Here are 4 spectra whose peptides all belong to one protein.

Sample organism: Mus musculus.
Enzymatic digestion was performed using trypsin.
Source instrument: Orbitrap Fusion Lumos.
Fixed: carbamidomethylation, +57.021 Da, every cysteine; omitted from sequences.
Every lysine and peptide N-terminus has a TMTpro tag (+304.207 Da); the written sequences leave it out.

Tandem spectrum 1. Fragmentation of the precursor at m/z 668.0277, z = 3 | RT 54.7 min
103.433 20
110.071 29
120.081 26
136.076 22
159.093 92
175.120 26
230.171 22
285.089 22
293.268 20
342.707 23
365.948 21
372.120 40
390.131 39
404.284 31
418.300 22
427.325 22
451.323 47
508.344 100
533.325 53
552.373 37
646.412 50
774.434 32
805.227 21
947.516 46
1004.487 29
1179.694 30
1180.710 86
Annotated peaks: y1 +K at 451.323, y2 +G at 508.344, b1 +V at 404.284, b2 +E at 533.325, b3 +L at 646.412, b5 +WD at 947.516, immonium W at 159.093
Sequences that fit:
#1 VELWDWDM[+15.9949]VGK, firm

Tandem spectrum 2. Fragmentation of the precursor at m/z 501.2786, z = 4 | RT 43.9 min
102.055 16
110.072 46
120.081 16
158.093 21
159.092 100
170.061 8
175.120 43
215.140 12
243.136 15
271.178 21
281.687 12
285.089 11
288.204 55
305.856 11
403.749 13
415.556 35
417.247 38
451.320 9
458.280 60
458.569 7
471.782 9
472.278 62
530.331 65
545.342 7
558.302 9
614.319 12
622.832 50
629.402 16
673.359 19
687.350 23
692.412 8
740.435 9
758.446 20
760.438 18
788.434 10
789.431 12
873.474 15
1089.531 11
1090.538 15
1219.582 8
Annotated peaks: y1 +R at 175.120, y2 +L at 288.204, y3 +E at 417.247, y4 +L at 530.331, y5 +V at 629.402, y6 +E at 758.446, y7 +D at 873.474, b2++ +TR at 281.687, b4++ +FP at 403.749, b5++ +H at 472.278, b7++ +WD at 622.832, b7+++ at 415.556, b8++ +E at 687.350, b8+++ at 458.569, y1-NH3 at 158.093, y2-NH3 at 271.178, y6-H2O at 740.435, b2-NH3 at 545.342, b3-NH3 at 692.412, b7-NH3++ at 614.319, int(LE-CO) at 215.140, int(LE) at 243.136, immonium E at 102.055, immonium H at 110.072, immonium F at 120.081, immonium W at 159.092
Sequences that fit:
#1 TRFPHWDEVLELR, firm

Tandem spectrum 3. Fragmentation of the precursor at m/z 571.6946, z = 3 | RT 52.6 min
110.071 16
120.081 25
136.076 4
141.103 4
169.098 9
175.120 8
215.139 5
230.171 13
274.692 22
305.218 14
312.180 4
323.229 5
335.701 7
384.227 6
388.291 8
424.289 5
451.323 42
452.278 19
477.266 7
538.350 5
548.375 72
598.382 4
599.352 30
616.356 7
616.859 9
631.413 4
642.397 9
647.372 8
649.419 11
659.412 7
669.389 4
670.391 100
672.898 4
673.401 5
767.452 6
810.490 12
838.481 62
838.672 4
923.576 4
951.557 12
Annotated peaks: y1 +K at 451.323, y2 +P at 548.375, y2++ at 274.692, y3 +T at 649.419, b1 +F at 452.278, b2 +F at 599.352, b3 +A at 670.391, b4 +P at 767.452, b5 +A at 838.481, b6 +I at 951.557, y3-H2O at 631.413, a1 at 424.289, a3 at 642.397, a5 at 810.490, a6 at 923.576, int(AP-CO) at 141.103, int(AP) at 169.098, int(LT) at 215.139, immonium F at 120.081, intact tag at 305.218
Sequences that fit:
#1 FFAPAILTPK, firm

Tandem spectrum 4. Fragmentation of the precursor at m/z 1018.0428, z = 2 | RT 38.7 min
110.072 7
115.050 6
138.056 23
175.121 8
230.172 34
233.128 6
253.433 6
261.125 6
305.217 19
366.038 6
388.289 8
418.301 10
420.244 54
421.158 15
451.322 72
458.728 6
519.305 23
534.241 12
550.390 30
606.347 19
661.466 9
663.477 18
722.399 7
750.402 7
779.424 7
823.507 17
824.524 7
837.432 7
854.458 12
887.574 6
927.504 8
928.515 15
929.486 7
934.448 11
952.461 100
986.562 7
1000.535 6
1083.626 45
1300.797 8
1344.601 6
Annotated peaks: y1 +K at 451.322, y2 +V at 550.390, y3 +L at 663.477, y4 +C at 823.507, y5 +Y at 986.562, y6 +P at 1083.626, b1 +D at 420.244, b3 +VS at 606.347, b5 +GS at 750.402, b6 +S at 837.432, b7 +D at 952.461, b7-H2O at 934.448, int(PY-CO) at 233.128, int(PY) at 261.125, int(PYC) at 421.158, int(PYCL) at 534.241, intact tag at 305.217
Sequences that fit:
#1 DVSGSSDPYCLVK, firm

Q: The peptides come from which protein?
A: RasGAP-activating-like protein 1 (Rasal1, Q9Z268).

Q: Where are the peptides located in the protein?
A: DVSGSSDPYCLVK (21-33), TRFPHWDEVLELR (175-187), VELWDWDMVGK (198-208), FFAPAILTPK (472-481).

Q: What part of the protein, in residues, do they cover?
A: The sequence coverage is 47 of 799 residues, equal to 6%.